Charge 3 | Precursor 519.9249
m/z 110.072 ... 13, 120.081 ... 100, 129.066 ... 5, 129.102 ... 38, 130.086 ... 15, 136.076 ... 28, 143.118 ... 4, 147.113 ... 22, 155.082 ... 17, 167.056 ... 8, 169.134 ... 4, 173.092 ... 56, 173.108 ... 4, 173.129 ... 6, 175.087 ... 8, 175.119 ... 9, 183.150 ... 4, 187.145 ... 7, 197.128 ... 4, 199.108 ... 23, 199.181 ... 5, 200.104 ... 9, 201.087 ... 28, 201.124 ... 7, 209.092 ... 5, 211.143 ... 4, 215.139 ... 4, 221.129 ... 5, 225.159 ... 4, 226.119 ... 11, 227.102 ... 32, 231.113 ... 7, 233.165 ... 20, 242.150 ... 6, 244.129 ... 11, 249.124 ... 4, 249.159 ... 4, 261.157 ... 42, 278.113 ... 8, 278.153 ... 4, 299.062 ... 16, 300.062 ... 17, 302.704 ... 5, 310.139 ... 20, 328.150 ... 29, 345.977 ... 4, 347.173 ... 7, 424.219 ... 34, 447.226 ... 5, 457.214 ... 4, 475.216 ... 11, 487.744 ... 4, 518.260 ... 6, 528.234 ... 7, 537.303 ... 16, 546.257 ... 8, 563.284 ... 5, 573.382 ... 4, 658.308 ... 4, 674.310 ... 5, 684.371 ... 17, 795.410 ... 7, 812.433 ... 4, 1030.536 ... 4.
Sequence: AEPETFAQFLYNK
Certainty: secure
Not ruled out: -
Modifications: none
Monoisotopic mass: 1556.7511 Da
Error: +1.1 ppm
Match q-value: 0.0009
Source protein: Probable sodium/potassium-transporting ATPase subunit beta-3 (nkb-3, Q9XUY5)
Position in protein: 21-33
Protein's organism: Caenorhabditis elegans
Residues the ladder does not order: A1-E2, P3-T5, F6-A7
Ion assignments:
120.081	immonium F
129.102	y1-H2O
130.086	y1-NH3
136.076	immonium Y
147.113	y1
173.092	a2
199.108	internal EP-CO
200.104	internal AQ
201.087	b2
209.092	internal EP-H2O
221.129	internal TF-CO
227.102	internal EP
231.113	internal TF-H2O
244.129	y2-NH3
249.124	internal TF
261.157	y2
278.113	internal YN
310.139	internal PET-H2O
328.150	internal PET
347.173	internal FAQ
424.219	y3
475.216	internal PETF
528.234	b5
537.303	y4
546.257	internal PETFA
674.310	internal PETFAQ
684.371	y5
795.410	y6-NH3
812.433	y6
1030.536	y8

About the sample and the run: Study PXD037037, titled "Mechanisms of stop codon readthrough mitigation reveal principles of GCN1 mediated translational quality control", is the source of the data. Species in the dataset: Caenorhabditis elegans and Homo sapiens. Protease used: trypsin. Acquisition details: instrument Q Exactive HF, fragmentation HCD.